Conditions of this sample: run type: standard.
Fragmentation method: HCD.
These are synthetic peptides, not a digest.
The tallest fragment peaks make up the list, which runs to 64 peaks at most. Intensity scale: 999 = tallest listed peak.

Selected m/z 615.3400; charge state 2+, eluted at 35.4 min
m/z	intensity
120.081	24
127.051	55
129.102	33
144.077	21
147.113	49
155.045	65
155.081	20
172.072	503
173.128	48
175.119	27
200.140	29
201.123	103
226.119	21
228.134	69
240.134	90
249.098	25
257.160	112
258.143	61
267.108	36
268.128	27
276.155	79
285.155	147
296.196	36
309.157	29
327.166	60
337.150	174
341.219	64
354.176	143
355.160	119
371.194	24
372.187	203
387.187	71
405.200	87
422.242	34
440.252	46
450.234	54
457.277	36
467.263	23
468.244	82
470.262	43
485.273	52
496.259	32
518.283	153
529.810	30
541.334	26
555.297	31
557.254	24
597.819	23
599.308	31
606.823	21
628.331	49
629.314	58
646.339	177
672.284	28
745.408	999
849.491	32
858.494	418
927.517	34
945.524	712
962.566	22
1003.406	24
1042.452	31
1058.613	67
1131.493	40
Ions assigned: 147.113 [y1], 276.155 [y2], 405.200 [y3], 518.283 [y4], 646.339 [y5], 745.408 [y6], 858.494 [y7], 945.524 [y8], 1058.613 [y9], 529.810 [y9++], 172.072 [b2], 285.155 [b3], 372.187 [b4], 485.273 [b5], 129.102 [y1-H2O], 258.143 [y2-H2O], 387.187 [y3-H2O], 628.331 [y5-H2O], 629.314 [y5-NH3], 927.517 [y8-H2O], 155.045 [b2-NH3], 268.128 [b3-NH3], 354.176 [b4-H2O], 355.160 [b4-NH3], 467.263 [b5-H2O], 468.244 [b5-NH3], 144.077 [a2], 257.160 [a3], 457.277 [a5], 606.823 [precursor-NH3++], 173.128 [int(IS-CO)], 200.140 [int(NI-CO)], 201.123 [int(IS)], 228.134 [int(NI)], 341.219 [int(IVQ)], 371.194 [int(QLE)], 470.262 [int(VQLE)]
Plausible peptides:
1. GNISIVQLEEK (confidence 0.99)
Modified residues: none | Mass error: -0.7 ppm | Share of listed intensity explained: 82% | Backbone bonds with an ion: 9 of 10 | Measured neutral mass: 1228.665 Da | Order not fixed by the main ion series: G1-N2